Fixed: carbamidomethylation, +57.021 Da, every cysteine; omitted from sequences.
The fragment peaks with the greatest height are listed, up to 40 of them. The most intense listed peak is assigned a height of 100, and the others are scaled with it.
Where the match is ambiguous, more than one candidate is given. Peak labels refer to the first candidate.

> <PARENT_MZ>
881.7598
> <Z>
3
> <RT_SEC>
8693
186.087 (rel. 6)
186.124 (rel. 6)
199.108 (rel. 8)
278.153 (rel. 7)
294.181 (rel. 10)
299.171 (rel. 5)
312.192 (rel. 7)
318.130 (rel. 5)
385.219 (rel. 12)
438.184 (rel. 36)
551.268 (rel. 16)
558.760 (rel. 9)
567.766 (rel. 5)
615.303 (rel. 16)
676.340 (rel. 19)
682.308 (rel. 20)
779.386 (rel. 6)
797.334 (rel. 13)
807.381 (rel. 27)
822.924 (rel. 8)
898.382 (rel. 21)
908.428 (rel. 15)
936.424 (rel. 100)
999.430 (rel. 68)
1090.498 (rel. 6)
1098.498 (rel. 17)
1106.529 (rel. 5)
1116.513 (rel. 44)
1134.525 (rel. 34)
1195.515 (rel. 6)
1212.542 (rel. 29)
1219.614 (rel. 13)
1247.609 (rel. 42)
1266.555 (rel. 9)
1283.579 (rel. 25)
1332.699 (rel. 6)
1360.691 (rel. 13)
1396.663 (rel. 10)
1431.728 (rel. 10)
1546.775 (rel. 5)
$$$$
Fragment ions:
936.42 b8
999.43 y8
1116.51 b10-H2O
1247.61 b11
438.18 y3
1134.53 b10
1212.54 y10
807.38 b7
1283.58 y11
898.38 y7
682.31 y5
676.34 b6
1098.50 y9
551.27 y4
615.30 b11-H2O 2+
908.43 a8
1219.61 a11
1360.69 b12
797.33 y6
385.22 b3
1396.66 y12
294.18 int. PTL-H2O
1431.73 b13
1266.56 y11-NH3
558.76 b10-H2O 2+
199.11 int. PT
822.92 b15 2+
278.15 y2
312.19 int. PTL
1332.70 a12
779.39 a7
186.09 int. AN
1195.52 y10-NH3
318.13 int. TTD
1106.53 a10
299.17 int. LAN
567.77 b10 2+
Leading candidate: RLDGSFMEPTLLANVTTDMLCMK (almost certain, 99%)
Chemical formula: C112H187N29O36S4
Share of listed intensity explained: 98%
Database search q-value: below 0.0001
Observed mass: 2642.258 Da
Order taken from the database: R1-D3, G4-F6, P9-T10, M22-K23

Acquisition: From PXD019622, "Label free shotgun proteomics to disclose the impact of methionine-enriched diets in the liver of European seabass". The sample was taken from Dicentrarchus labrax. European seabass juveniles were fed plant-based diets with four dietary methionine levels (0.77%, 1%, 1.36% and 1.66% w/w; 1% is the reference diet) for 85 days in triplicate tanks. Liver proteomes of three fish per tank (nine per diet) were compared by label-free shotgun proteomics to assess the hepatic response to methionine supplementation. Sample conditions: material: liver; time: 85 days of feeding. Proteins were digested with trypsin. Instrument for these spectra: Q Exactive.